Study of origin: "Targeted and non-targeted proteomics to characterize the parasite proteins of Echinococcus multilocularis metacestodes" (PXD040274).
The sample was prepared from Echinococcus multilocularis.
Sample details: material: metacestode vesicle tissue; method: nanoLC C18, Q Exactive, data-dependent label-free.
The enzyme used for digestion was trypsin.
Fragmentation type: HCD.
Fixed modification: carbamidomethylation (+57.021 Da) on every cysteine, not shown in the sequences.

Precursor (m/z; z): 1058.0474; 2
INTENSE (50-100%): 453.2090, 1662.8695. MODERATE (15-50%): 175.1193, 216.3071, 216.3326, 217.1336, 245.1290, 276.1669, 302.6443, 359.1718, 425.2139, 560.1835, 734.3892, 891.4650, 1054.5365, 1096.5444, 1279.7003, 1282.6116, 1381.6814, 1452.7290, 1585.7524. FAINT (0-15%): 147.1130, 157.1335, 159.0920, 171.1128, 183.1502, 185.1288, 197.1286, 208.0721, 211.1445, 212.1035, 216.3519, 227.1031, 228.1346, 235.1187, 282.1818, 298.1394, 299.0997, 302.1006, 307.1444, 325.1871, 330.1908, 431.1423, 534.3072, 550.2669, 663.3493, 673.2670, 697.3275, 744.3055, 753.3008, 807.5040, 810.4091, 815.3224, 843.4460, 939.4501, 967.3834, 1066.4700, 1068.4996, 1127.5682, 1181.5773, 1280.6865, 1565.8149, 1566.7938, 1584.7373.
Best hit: DTVHPLAVTLEELYNGSTR (prob. 90%)
Modified residues: none | Formula: C92H147N25O32 | Error: +7.5 ppm | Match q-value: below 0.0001
Identified fragments:
m/z 157.13: internal LA-CO
m/z 171.11: internal AV
m/z 175.12: y1
m/z 183.15: internal PL-CO
m/z 185.13: internal LA
m/z 211.14: internal PL
m/z 235.12: internal HP
m/z 276.17: y2
m/z 282.18: internal PLA
m/z 298.14: b3-H2O
m/z 425.21: a4
m/z 453.21: b4
m/z 550.27: b5
m/z 663.35: b6
m/z 697.33: y6
m/z 734.39: b7
m/z 810.41: y7
m/z 891.47: y16-H2O^2+
m/z 939.45: y8
m/z 1068.50: y9
m/z 1181.58: y10
m/z 1282.61: y11
m/z 1381.68: y12
m/z 1452.73: y13
m/z 1565.81: y14
m/z 1662.87: y15